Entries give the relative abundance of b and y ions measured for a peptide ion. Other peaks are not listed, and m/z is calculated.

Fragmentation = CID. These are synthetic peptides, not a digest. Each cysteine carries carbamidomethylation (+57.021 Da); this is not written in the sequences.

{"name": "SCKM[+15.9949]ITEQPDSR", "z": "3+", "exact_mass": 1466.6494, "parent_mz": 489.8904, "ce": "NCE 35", "ions": [[175.119,1,"y1+"],[189.093,1,"y3++"],[237.619,16,"y4++"],[248.070,8,"b2+"],[262.104,26,"b4++"],[262.151,26,"y2+"],[301.648,4,"y5++"],[318.646,1,"b5++"],[366.170,4,"y6++"],[369.170,16,"b6++"],[376.165,2,"b3+"],[377.178,5,"y3+"],[416.693,9,"y7++"],[433.691,23,"b7++"],[473.235,5,"y8++"],[474.231,100,"y4+"],[497.720,9,"b8++"],[523.200,3,"b4+"],[546.247,3,"b9++"],[546.753,3,"y9++"],[602.289,31,"y5+"],[603.760,19,"b10++"],[610.801,31,"y10++"],[636.284,13,"b5+"],[647.276,1,"b11++"],[731.332,13,"y6+"],[737.332,10,"b6+"],[832.380,3,"y7+"],[866.375,8,"b7+"],[945.464,1,"y8+"],[994.433,8,"b8+"]]}

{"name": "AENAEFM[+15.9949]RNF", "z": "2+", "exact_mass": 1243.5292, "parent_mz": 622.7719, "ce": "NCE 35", "ions": [[201.087,11,"b2+"],[280.129,11,"y2+"],[315.130,26,"b3+"],[386.167,27,"b4+"],[430.192,2,"y6++"],[436.230,58,"y3+"],[465.711,3,"y7++"],[483.211,7,"b8++"],[515.210,33,"b5+"],[522.732,81,"y8++"],[540.232,99,"b9++"],[583.266,59,"y4+"],[587.253,14,"y9++"],[662.278,12,"b6+"],[730.334,100,"y5+"],[809.313,19,"b7+"],[859.377,72,"y6+"],[930.414,27,"y7+"],[965.415,24,"b8+"],[1044.457,23,"y8+"],[1079.458,6,"b9+"],[1173.499,1,"y9+"]]}

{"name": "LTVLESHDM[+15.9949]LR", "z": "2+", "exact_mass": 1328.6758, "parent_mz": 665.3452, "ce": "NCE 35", "ions": [[215.139,2,"b2+"],[288.203,5,"y2+"],[314.207,6,"b3+"],[344.166,2,"y5++"],[387.682,4,"y6++"],[427.292,4,"b4+"],[435.238,16,"y3+"],[448.230,1,"b8++"],[452.203,4,"y7++"],[508.745,22,"y8++"],[521.747,100,"b9++"],[550.265,24,"y4+"],[556.334,6,"b5+"],[558.279,52,"y9++"],[608.803,23,"y10++"],[643.366,20,"b6+"],[687.324,19,"y5+"],[774.356,54,"y6+"],[780.425,7,"b7+"],[895.452,15,"b8+"],[903.399,48,"y7+"],[1016.483,27,"y8+"],[1042.487,25,"b9+"],[1115.551,6,"y9+"],[1155.571,7,"b10+"],[1216.599,1,"y10+"]]}